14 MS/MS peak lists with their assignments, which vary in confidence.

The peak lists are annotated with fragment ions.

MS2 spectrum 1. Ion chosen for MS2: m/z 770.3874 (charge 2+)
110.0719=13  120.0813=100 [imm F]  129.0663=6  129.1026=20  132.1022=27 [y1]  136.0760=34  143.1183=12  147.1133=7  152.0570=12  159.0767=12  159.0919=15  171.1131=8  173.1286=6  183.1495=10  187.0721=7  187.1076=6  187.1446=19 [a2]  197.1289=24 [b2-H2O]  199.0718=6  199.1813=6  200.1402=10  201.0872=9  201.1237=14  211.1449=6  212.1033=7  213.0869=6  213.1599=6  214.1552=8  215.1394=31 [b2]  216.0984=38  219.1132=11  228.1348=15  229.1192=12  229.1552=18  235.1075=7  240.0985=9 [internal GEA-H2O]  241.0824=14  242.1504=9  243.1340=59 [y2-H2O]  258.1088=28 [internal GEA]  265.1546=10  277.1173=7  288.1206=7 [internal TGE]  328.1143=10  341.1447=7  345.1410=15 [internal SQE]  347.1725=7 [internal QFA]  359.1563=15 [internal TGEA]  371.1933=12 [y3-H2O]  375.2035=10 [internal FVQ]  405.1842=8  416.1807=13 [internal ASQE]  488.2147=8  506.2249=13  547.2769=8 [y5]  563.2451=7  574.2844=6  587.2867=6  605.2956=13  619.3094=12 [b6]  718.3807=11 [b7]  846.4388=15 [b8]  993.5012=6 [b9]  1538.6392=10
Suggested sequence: ITGEAFVQFASQEL
Certainty: 85%
Alternative assignments: anything else (confidence 15%)

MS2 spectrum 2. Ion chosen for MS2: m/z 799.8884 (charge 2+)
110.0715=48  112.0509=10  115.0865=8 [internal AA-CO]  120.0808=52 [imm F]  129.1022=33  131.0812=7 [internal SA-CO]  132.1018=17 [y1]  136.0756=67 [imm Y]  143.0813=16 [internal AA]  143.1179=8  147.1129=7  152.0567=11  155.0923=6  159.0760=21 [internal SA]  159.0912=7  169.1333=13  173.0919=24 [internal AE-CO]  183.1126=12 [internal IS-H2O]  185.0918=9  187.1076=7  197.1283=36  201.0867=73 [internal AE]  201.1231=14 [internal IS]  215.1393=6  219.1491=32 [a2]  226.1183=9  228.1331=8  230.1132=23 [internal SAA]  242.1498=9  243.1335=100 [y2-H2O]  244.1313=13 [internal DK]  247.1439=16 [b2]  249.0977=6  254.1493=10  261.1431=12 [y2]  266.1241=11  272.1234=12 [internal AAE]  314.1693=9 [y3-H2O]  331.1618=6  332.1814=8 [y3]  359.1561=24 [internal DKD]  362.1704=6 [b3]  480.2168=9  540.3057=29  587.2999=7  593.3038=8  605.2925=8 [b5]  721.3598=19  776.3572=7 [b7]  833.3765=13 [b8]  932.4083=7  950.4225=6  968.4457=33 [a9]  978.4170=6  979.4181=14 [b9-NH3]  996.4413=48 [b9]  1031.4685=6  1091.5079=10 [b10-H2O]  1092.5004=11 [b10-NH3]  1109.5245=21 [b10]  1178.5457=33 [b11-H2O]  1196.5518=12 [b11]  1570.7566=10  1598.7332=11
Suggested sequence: VFDKDGNGYISAAEL
Certainty: 95%

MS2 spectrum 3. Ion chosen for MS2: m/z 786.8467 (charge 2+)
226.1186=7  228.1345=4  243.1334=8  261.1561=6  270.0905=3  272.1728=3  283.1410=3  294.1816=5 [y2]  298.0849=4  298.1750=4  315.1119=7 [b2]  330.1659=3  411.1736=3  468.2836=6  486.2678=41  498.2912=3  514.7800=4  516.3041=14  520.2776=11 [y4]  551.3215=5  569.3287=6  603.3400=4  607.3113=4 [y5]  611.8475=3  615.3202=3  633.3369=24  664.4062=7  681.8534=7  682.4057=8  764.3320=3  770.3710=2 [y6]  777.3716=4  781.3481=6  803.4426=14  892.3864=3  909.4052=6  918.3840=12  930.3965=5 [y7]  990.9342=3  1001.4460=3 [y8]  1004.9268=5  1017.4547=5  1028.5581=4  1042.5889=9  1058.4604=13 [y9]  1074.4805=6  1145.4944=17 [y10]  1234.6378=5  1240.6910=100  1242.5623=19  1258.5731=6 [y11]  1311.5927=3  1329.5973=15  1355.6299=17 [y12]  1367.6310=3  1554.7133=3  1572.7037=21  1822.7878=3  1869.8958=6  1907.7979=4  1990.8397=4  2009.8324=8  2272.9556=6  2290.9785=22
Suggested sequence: (cam)-C(cam)PLSGAC(cam)YSPEFK
Certainty: 90%

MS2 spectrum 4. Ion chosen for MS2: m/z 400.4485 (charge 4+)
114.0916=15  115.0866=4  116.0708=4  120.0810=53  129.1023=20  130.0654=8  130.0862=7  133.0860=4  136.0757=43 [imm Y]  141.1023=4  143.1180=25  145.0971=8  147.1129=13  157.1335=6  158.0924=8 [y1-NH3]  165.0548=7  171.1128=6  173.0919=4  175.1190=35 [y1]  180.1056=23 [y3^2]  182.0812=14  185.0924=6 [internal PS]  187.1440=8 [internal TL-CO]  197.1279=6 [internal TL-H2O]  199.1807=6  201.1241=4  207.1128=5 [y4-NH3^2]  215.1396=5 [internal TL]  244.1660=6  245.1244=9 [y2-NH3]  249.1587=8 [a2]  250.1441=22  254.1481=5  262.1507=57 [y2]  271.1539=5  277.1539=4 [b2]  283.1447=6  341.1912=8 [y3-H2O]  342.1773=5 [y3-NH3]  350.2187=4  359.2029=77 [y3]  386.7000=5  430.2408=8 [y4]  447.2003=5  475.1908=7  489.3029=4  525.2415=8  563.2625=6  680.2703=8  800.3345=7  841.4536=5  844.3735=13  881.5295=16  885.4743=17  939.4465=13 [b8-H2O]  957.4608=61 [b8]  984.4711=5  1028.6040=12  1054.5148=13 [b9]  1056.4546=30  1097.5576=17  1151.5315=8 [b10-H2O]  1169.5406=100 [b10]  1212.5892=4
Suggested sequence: LYTLVLTDPDAPSR with a calcium ion in place of two protons (+37.947 Da); the site is not settled
Certainty: 90%

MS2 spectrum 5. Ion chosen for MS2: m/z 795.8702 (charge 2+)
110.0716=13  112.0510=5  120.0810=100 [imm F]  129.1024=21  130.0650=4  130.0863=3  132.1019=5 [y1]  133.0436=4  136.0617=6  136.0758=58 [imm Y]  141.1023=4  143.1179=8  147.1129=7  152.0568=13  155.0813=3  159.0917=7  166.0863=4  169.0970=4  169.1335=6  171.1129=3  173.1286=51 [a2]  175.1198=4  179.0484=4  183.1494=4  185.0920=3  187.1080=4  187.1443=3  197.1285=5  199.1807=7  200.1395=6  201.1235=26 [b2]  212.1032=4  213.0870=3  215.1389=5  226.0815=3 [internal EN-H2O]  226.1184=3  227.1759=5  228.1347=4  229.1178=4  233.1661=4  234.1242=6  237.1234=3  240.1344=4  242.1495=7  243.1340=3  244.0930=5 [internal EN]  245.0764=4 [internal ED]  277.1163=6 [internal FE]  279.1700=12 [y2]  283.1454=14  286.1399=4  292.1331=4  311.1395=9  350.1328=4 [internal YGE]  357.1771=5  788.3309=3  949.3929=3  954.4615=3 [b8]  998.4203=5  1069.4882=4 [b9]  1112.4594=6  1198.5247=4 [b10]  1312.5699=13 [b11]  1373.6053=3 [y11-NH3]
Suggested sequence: SIYGEKFEDENFI
Certainty: 99%

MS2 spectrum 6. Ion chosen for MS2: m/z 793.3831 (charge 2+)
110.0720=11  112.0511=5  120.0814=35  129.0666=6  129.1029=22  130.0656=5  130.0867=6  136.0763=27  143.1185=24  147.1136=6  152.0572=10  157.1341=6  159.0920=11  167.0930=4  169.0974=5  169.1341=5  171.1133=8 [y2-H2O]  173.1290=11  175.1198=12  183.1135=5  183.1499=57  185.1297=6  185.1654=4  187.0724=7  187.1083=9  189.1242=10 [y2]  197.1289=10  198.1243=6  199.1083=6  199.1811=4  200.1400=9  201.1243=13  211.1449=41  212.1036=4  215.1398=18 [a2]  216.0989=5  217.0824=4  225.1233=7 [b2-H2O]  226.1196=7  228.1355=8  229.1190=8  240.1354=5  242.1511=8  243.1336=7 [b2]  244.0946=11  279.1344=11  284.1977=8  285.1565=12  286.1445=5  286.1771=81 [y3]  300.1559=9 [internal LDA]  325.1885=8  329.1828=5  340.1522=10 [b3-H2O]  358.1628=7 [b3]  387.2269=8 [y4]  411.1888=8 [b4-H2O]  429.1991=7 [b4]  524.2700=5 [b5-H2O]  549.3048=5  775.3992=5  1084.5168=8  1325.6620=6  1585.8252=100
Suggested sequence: ELDALDANDELTPLG
Certainty: 90%

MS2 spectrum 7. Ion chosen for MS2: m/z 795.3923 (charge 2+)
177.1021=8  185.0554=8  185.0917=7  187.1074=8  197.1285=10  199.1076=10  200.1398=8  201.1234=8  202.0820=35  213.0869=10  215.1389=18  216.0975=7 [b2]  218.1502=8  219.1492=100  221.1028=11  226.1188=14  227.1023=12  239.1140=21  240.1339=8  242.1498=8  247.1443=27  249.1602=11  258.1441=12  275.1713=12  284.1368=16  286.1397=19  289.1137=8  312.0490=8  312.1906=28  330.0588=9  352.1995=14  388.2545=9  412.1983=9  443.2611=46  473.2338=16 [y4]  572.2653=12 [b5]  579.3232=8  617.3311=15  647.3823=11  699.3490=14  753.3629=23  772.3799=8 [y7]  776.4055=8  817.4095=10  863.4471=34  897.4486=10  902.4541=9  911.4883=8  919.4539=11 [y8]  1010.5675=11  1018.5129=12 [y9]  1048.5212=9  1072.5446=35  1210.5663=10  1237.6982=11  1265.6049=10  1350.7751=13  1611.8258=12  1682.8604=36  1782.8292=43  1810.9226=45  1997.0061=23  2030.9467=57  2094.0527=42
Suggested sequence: (cam)-TGQEVVFVAEPDNK
Certainty: 40%
Alternative assignments: anything else (confidence 60%)

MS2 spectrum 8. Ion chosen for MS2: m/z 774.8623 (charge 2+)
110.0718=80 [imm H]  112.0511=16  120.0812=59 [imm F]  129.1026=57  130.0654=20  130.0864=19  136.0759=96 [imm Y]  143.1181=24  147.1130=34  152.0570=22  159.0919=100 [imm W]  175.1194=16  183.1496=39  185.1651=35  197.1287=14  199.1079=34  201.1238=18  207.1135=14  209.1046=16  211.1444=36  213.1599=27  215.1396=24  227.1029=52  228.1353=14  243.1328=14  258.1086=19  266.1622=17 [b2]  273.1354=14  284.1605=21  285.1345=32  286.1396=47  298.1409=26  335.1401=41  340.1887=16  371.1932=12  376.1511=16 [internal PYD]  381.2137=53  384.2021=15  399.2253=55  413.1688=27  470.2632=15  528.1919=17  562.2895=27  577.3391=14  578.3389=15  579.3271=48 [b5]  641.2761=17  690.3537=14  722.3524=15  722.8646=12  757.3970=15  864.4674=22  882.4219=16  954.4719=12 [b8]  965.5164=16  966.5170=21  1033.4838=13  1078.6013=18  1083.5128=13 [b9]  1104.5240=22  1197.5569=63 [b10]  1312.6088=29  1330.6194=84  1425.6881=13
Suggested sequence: HKELAPYDENWF
Certainty: 60%
Alternative assignments: anything else (confidence 40%)

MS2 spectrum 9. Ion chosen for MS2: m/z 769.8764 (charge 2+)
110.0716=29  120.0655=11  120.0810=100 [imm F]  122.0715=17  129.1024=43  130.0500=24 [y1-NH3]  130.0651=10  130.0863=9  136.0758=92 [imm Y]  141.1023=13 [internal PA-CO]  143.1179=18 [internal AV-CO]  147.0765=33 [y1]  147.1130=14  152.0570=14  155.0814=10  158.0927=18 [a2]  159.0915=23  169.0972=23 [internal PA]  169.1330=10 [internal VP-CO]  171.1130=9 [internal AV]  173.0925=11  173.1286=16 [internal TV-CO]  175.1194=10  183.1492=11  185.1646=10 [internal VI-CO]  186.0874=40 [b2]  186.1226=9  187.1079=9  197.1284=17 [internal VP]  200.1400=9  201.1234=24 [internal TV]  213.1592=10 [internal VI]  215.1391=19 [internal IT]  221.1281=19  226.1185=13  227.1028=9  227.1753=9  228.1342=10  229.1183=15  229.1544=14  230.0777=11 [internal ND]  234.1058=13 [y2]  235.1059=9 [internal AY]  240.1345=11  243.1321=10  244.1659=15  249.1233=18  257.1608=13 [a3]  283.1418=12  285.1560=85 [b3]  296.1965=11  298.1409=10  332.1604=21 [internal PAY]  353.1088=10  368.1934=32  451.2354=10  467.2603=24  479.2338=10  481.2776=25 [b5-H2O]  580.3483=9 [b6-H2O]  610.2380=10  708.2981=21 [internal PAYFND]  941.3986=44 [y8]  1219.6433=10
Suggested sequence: NAVITVPAYFNDSQ
Certainty: 85%
Alternative assignments: anything else (confidence 15%)

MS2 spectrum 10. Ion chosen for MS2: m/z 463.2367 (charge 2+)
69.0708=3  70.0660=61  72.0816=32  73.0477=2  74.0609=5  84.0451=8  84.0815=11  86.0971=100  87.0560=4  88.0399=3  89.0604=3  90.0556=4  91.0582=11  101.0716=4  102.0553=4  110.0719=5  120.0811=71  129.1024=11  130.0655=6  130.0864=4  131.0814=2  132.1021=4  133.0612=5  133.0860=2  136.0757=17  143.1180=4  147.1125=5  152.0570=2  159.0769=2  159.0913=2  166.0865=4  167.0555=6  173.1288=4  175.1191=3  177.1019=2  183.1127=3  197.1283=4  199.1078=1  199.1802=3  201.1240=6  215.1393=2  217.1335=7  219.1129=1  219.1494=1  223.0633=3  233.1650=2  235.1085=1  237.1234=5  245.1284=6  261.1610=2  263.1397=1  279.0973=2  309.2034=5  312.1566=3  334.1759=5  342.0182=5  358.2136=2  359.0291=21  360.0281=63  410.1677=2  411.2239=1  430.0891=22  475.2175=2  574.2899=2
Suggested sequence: unidentified

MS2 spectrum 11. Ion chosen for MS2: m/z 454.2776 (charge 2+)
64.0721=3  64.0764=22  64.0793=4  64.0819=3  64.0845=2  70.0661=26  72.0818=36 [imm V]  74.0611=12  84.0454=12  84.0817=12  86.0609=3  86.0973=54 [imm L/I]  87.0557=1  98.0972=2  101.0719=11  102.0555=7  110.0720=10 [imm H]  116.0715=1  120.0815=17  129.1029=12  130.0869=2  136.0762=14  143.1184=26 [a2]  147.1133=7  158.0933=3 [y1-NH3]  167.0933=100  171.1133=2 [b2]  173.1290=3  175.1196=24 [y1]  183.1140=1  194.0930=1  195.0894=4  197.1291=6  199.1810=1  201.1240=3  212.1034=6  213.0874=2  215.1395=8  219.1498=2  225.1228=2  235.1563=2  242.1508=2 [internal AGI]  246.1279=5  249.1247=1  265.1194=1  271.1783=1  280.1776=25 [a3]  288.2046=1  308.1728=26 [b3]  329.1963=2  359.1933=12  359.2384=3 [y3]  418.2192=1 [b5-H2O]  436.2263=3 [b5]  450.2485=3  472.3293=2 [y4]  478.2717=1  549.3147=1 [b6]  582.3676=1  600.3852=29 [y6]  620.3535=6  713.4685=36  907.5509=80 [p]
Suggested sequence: AVHAGILAR
Certainty: 70%
Alternative assignments: AVHAGIALR (confidence 20%)
The order of two neighbouring residues is in doubt.

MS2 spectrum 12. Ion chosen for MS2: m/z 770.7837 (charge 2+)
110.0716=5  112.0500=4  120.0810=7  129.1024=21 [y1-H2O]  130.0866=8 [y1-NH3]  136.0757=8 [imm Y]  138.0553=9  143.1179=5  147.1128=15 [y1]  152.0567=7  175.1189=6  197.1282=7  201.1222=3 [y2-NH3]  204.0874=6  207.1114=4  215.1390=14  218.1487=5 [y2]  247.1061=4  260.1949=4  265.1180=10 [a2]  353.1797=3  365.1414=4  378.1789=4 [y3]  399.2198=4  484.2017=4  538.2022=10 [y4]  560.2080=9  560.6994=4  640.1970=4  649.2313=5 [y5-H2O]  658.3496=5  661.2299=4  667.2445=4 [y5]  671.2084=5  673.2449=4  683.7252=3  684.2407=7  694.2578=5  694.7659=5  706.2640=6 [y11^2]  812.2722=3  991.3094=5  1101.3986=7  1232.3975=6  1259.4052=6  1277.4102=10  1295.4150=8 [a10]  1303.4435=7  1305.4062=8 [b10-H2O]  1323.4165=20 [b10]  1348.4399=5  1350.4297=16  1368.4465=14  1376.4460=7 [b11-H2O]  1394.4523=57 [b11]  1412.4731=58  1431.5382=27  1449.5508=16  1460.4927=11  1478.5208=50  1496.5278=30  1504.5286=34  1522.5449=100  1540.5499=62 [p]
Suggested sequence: EYEATLEEC(cam)C(cam)AK plus a calcium ion in place of two protons (+37.947 Da), site not determined
Certainty: 90%

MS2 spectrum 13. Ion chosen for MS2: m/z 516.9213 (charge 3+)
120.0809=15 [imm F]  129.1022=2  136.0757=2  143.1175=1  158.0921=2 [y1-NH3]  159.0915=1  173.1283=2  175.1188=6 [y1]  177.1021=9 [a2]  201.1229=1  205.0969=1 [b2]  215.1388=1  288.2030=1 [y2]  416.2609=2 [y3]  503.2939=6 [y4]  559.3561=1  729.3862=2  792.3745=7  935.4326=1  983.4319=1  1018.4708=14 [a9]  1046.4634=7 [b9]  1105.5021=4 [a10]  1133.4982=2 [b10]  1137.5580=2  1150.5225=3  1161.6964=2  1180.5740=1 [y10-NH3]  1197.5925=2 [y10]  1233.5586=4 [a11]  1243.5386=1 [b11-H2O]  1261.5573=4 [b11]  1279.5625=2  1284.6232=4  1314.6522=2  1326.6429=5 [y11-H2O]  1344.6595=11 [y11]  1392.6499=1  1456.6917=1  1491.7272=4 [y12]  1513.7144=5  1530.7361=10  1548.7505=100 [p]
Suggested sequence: GFFGFLLPESQIR, carrying a calcium ion in place of two protons (+37.947 Da) at an undetermined site
Certainty: 90%

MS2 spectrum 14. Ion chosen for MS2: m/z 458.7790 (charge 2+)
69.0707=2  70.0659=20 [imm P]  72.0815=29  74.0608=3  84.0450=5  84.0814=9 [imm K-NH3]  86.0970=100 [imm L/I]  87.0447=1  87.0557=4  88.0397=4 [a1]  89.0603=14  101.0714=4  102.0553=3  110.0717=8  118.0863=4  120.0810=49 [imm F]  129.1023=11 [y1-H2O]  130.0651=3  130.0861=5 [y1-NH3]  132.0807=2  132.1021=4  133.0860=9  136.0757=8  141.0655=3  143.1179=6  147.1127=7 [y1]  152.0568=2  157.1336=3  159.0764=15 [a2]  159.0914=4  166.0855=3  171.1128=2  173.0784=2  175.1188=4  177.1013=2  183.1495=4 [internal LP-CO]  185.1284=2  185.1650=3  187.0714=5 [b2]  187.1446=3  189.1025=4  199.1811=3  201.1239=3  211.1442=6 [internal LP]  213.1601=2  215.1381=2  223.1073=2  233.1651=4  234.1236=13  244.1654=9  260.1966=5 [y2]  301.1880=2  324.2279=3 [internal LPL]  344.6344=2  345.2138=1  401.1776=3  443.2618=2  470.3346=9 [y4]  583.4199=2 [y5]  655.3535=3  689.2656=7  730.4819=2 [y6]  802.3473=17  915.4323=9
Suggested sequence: DAFLPLLK
Certainty: 70%
Alternative assignments: anything else (confidence 30%)

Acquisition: The sample under study is from Mus musculus. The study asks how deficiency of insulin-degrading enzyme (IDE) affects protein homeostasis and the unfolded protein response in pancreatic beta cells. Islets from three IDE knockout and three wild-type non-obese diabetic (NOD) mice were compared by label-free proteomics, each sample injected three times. Proteolysis: trypsin. MS used: timsTOF. These are deconvoluted peaks, so an ion of higher charge, the precursor included, can appear at its 1+ m/z.